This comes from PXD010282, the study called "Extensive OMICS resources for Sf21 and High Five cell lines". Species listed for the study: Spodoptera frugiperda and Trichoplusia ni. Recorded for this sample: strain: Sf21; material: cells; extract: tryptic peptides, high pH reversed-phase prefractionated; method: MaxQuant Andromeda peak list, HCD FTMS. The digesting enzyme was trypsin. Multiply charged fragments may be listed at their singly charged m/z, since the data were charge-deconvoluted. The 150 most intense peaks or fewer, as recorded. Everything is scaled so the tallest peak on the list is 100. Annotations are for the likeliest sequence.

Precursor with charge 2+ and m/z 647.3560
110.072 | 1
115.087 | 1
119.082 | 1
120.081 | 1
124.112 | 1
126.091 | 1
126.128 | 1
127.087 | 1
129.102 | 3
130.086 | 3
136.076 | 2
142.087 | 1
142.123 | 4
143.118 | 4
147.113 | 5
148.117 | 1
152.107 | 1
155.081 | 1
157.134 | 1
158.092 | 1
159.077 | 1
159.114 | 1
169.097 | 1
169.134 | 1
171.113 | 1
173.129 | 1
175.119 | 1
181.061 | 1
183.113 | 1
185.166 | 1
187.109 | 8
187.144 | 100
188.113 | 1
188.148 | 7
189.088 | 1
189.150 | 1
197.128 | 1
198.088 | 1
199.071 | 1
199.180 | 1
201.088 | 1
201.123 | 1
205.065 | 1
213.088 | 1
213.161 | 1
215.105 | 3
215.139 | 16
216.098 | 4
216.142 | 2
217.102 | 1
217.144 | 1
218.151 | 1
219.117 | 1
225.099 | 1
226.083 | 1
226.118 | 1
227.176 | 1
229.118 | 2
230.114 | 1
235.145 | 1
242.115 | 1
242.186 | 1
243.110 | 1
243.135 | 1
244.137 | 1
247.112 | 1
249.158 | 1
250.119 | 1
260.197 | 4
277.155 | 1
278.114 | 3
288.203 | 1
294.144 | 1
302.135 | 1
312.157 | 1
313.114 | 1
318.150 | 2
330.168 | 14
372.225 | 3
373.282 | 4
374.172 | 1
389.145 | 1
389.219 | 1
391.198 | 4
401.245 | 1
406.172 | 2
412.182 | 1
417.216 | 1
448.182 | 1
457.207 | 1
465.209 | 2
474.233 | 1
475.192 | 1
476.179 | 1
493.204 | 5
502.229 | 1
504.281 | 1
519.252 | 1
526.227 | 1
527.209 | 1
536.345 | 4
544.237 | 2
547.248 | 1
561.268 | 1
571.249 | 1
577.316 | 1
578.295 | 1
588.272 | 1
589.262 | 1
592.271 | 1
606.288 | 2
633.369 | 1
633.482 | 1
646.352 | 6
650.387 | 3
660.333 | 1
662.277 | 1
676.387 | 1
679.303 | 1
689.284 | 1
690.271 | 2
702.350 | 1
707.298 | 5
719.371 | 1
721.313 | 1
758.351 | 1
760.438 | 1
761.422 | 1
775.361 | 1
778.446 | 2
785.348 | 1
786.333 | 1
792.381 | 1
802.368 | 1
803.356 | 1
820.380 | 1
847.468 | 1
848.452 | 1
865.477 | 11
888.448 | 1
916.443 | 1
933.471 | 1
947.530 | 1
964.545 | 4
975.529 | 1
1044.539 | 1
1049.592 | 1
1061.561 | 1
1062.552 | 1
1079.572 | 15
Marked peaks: 147.11 [y1], 260.20 [y2], 373.28 [y3], 536.35 [y4], 650.39 [y5], 778.45 [y6], 865.48 [y7], 964.55 [y8], 1079.57 [y9], 215.14 [b2], 330.17 [b3], 129.10 [y1-H2O], 130.09 [y1-NH3], 242.19 [y2-H2O], 761.42 [y6-NH3], 847.47 [y7-H2O], 848.45 [y7-NH3], 1061.56 [y9-H2O], 1062.55 [y9-NH3], 197.13 [b2-H2O], 312.16 [b3-H2O], 187.14 [a2], 159.11 [internal-VS-CO], 169.10 [internal-VS-H2O], 187.11 [internal-VS], 198.09 [internal-SQ-H2O], 199.18 [internal-LL-CO], 201.12 [internal-ID-CO], 216.10 [internal-SQ], 227.18 [internal-LL], 229.12 [internal-ID], 243.11 [internal-QN], 249.16 [internal-YL-CO], 250.12 [internal-NY-CO], 277.16 [internal-YL], 278.11 [internal-NY], 302.14 [internal-DVS], 391.20 [internal-NYL], 406.17 [internal-QNY], 493.20 [internal-SQNY], 504.28 [internal-NYLL], 136.08 [imm(Y)], 148.12 [y1+i], 188.11 [internal-VS+i], 188.15 [a2+i], 189.15 [a2+2i], 216.14 [b2+i], 217.10 [internal-SQ+i], 217.14 [b2+2i]
Rank 1: TIDVSQNYLLK
Estimated probability: 99%
Close rivals: none close
Modified residues: none | Formula: C58H96N14O19 | Calculated mass: 1292.6976 Da